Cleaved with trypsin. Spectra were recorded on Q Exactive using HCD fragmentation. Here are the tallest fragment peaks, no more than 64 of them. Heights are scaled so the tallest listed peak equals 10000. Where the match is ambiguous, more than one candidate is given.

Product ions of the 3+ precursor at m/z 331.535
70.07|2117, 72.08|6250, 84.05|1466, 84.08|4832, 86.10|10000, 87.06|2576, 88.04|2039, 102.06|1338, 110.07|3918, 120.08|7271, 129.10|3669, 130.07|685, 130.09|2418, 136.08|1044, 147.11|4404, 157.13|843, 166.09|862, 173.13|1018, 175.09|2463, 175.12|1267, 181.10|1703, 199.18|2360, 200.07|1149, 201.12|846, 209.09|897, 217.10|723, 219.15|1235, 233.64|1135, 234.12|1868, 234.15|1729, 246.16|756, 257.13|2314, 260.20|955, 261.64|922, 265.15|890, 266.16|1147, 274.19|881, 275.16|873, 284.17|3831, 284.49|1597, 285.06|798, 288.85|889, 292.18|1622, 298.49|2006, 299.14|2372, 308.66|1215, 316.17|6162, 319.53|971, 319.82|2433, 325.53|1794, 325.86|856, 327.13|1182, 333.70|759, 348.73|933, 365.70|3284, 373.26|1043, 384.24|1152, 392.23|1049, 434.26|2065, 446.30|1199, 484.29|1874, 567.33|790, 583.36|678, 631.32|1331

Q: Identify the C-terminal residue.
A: K (lysine).

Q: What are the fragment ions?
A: 147.11 y1 +K, 260.20 y2 +L, 446.30 y4 +SV, 583.36 y5 +H, 292.18 y5^2+, 348.73 y6^2+ +L, 384.24 y7^2+ +A, 288.85 y8^3+ +P, 129.10 y1-H2O, 130.09 y1-NH3, 209.09 b2-NH3, 392.23 b4-H2O, 265.15 b5-H2O^2+, 308.66 b6-H2O^2+, 325.53 prec-H2O^3+, 325.86 prec-NH3^3+, 70.07 Imm-P, 72.08 Imm-V, 84.05 Imm-Q-NH3, 84.08 Imm-K-NH3, 86.10 Imm-L/I, 110.07 Imm-H

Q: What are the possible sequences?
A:
1) QPALHSVLK, firm